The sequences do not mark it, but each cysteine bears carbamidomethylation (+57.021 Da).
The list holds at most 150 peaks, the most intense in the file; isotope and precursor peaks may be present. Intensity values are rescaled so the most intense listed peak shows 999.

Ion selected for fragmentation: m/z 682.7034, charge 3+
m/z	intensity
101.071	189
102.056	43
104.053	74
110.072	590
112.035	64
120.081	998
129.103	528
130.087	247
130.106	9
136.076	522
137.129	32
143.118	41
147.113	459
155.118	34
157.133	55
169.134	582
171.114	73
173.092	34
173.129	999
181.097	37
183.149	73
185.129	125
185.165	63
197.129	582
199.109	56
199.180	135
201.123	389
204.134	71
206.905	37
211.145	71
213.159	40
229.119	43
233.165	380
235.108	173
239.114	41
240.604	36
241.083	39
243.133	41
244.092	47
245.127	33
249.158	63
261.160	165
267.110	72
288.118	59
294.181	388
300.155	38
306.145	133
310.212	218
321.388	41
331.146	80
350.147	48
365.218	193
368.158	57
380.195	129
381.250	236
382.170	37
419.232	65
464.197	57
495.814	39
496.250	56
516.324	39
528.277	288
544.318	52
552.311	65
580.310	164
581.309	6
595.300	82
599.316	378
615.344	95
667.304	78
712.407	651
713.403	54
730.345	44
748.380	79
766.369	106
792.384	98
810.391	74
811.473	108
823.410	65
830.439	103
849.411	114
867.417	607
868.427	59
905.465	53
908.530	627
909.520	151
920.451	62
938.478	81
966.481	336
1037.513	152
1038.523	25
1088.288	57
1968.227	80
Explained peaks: 147.113 [y(1) +K], 294.181 [y(2) +F], 365.218 [y(3) +A], 528.277 [y(4) +Y], 599.316 [y(5) +A], 712.407 [y(6) +I], 811.473 [y(7) +V], 908.530 [y(8) +P], 201.123 [b(2) +TV], 580.310 [b(5) +IEH], 810.391 [b(7) +TE], 867.417 [b(8) +G], 966.481 [b(9) +V], 1037.513 [b(10) +A], 129.103 [y(1)-H2O], 130.087 [y(1)-NH3], 792.384 [b(7)-H2O], 849.411 [b(8)-H2O], 173.129 [a(2)], 552.311 [a(5)], 143.118 [internal VA-CO], 157.133 [internal IA-CO], 169.134 [internal PV-CO], 171.114 [internal VA], 173.092 [internal AT], 181.097 [internal TP-H2O], 185.129 [internal IA], 185.165 [internal VI-CO], 197.129 [internal PV], 199.109 [internal TP], 213.159 [internal VI], 235.108 [internal AY], 239.114 [internal HT], 243.133 [internal IE], 267.110 [internal EH], 288.118 [internal TEG], 306.145 [internal AYA], 310.212 [internal PVI], 350.147 [internal EHT-H2O], 368.158 [internal EHT], 380.195 [internal IEH], 381.250 [internal PVIA], 419.232 [internal IAYA], 102.056 [imm E], 110.072 [imm H], 120.081 [imm F], 136.076 [imm Y], 130.106 [y(1)-H2O isotope], 581.309 [b(5) isotope], 868.427 [b(8) isotope], 1038.523 [b(10) isotope]
Best candidate: TVIEHTEGVATPVIAYAFK 99%
Modified residues: none | Monoisotopic mass: 2045.0833 Da | Share of listed intensity explained: 79% | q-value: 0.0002 | Measured neutral mass: 2045.088 Da

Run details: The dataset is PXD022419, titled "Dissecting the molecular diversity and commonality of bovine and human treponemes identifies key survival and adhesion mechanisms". Experimental condition: organism: Treponema pedis; material: cell pellet. The protein sample was treated with trypsin for digestion. Data were collected on Q Exactive.